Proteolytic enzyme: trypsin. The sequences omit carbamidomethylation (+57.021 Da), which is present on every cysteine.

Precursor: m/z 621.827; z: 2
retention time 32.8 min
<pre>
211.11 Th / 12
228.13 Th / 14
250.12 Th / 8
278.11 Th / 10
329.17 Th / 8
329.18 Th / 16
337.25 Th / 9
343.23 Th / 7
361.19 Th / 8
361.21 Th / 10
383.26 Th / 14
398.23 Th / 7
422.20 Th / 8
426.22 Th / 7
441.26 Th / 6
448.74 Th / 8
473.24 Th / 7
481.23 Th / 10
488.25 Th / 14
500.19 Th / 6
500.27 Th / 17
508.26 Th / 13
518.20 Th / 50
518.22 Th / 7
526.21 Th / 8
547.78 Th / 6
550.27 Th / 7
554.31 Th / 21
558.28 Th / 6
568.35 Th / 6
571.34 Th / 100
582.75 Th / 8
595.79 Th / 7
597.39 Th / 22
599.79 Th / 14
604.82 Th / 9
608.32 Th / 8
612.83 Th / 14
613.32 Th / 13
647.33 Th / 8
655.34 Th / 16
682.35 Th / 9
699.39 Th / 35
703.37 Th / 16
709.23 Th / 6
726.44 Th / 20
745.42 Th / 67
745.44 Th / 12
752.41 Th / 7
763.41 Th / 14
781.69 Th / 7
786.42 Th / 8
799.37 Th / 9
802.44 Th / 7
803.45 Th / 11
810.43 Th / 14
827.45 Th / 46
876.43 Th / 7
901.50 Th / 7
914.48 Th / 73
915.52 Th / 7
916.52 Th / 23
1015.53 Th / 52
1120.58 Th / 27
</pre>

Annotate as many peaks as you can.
[(571.34, "y4"), (699.39, "y5"), (827.45, "y6"), (914.48, "y7"), (1015.53, "y8"), (508.26, "y8++"), (329.18, "b3"), (554.31, "y4-NH3"), (810.43, "y6-NH3"), (448.74, "y7-H2O++"), (211.11, "b2-NH3"), (612.83, "parent-H2O++"), (613.32, "parent-NH3++")]

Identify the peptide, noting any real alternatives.
NLTSQQPLWR
Probability: 0.99